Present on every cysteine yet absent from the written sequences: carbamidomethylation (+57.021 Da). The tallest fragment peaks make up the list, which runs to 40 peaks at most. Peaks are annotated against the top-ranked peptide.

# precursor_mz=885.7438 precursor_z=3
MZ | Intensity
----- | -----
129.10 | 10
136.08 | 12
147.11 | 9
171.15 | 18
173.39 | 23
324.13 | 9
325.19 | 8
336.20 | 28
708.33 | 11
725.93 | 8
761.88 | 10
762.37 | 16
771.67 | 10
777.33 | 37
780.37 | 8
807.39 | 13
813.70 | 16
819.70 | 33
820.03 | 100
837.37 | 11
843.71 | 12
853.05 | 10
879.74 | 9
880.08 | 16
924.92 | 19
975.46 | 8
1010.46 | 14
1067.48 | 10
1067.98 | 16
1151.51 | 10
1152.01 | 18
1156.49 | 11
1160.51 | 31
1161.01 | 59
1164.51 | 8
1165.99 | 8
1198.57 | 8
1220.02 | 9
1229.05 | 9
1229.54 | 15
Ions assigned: [(129.10, "y1-H2O"), (136.08, "imm. Y"), (147.11, "y1"), (171.15, "a2"), (324.13, "HGE internal"), (336.20, "b3"), (708.33, "b7"), (807.39, "b8"), (819.70, "y20+++"), (879.74, "p-H2O+++"), (880.08, "p-H2O+++ iso1"), (924.92, "y14++"), (1067.48, "y17++"), (1067.98, "y17++ iso1"), (1151.51, "y19-H2O++"), (1152.01, "y19-NH3++"), (1160.51, "y19++"), (1161.01, "y19++ iso1"), (1220.02, "y20-H2O++"), (1229.05, "y20++"), (1229.54, "y20++ iso1")]
Potential peptides:
1) VVHGEDAVPYSWPWQVSLQYEK, carrying a calcium ion in place of two protons (+37.947 Da) at an undetermined site (0.40)
2) other (0.60)

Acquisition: Conditions of this sample: organism: human gut microbiota; material: fecal microbes (stool). Cleavage enzyme: trypsin. The peptide ions were fragmented by HCD; the mass spectrometer was Orbitrap Fusion.